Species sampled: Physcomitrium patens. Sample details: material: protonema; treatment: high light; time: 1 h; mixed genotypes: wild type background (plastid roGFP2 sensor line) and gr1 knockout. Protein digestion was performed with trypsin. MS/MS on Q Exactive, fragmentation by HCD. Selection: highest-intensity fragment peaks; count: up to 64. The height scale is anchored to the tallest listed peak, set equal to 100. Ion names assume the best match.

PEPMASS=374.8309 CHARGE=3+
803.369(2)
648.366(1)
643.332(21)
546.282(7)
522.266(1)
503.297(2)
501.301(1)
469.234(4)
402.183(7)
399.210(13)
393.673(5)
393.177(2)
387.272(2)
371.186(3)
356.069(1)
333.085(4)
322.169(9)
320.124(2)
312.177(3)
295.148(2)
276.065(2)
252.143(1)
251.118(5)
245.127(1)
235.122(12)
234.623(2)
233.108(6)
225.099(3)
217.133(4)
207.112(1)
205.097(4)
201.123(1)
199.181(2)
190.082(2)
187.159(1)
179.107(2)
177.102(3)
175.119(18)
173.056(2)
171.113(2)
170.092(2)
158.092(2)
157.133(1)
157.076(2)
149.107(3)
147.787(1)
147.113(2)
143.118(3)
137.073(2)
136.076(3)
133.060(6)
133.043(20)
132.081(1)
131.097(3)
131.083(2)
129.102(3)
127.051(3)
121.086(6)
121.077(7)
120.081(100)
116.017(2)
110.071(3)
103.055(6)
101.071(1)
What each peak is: immonium H = 110.071 | immonium F = 120.081 | immonium F 13C = 121.086 | immonium C(cam) = 133.043 | y1-NH3 = 158.092 | int(GD) = 173.056 | y1 = 175.119 | a2 = 177.102 | b2 = 205.097 | int(PF-CO) = 217.133 | int(SH) = 225.099 | int(PF) = 245.127 | int(DC(+57.02)) = 276.065 | y2-NH3 = 295.148 | y2 = 312.177 | b3 = 320.124 | y5++ = 322.169 | int(GDC(+57.02)) = 333.085 | y6-H2O++ = 393.177 | y6-NH3++ = 393.673 | y3 = 399.210 | y6++ = 402.183 | y4 = 546.282 | y5 = 643.332 | y6 = 803.369
Plausible peptides:
  FGDC(+57.02)PFSHR, 0.99
Mods: carbamidomethylation on C4; Chemical formula: C49H67N15O14S; Precursor error: -0.3 ppm; Protein's organism: Physcomitrium patens